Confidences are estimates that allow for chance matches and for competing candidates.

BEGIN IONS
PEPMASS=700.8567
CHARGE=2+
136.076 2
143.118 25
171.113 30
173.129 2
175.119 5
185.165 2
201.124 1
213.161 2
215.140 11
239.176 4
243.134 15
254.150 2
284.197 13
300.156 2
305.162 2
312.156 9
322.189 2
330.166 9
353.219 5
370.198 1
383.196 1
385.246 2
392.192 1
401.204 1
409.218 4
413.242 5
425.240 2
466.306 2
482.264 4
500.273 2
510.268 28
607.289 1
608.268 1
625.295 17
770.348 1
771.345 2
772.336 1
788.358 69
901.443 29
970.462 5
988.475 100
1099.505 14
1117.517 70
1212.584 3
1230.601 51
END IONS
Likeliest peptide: AVLESIYDTSFR - secure, 99%
Mods: none
Theoretical neutral mass: 1399.6983 Da
Matched intensity: 96%
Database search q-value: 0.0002
Observed mass: 1399.699 Da
Order not shown by the fragments: A1-V2
Assignments:
- 175.119: y_1+
- 322.189: y_2+
- 409.218: y_3+
- 510.268: y_4+
- 625.295: y_5+
- 788.358: y_6+
- 901.443: y_7+
- 988.475: y_8+
- 1117.517: y_9+
- 1230.601: y_10+
- 171.113: b_2+
- 284.197: b_3+
- 413.242: b_4+
- 500.273: b_5+
- 305.162: y_2-NH3+
- 392.192: y_3-NH3+
- 607.289: y_5-H2O+
- 608.268: y_5-NH3+
- 770.348: y_6-H2O+
- 970.462: y_8-H2O+
- 1099.505: y_9-H2O+
- 1212.584: y_10-H2O+
- 482.264: b_5-H2O+
- 143.118: a_2+
- 385.246: a_4+
- 173.129: int SI-CO
- 185.165: int VL-CO
- 201.124: int SI
- 213.161: int VL
- 215.140: int LE-CO
- 243.134: int LE
- 312.156: int LES-H2O
- 330.166: int LES
- 136.076: imm. Y

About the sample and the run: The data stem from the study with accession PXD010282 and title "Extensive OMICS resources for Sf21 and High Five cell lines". Species in the dataset: Spodoptera frugiperda and Trichoplusia ni. Recorded for this sample: strain: High Five; material: cells; extract: tryptic peptides, high pH reversed-phase prefractionated; method: MaxQuant Andromeda peak list, HCD FTMS. Proteins were digested with trypsin. These are deconvoluted peaks, so an ion of higher charge, the precursor included, can appear at its 1+ m/z.